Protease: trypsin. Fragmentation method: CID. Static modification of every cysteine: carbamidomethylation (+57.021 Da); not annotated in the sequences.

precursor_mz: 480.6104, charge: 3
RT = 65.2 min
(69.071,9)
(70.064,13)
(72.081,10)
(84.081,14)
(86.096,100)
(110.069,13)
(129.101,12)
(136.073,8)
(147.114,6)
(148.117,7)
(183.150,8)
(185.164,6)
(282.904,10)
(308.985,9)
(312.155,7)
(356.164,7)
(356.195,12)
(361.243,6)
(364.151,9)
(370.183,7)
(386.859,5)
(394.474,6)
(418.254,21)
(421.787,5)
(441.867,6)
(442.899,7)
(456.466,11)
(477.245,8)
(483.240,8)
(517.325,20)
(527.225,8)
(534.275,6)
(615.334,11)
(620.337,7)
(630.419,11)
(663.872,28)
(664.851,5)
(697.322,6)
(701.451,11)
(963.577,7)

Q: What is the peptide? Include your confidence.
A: IPEHYVALVGTLK
Conf.: almost certain

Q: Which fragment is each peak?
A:
- 70.064: imm P
- 72.081: imm V
- 84.081: imm K-NH3
- 86.096: imm L/I
- 110.069: imm H
- 129.101: y1-H2O
- 136.073: imm Y
- 147.114: y1
- 183.150: a2
- 361.243: y3
- 477.245: b4
- 517.325: y5
- 527.225: int PEHY
- 630.419: y6
- 663.872: y12²⁺
- 701.451: y7
- 963.577: y9

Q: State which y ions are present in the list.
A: y1, y3, y5, y6, y7, y9 and y12.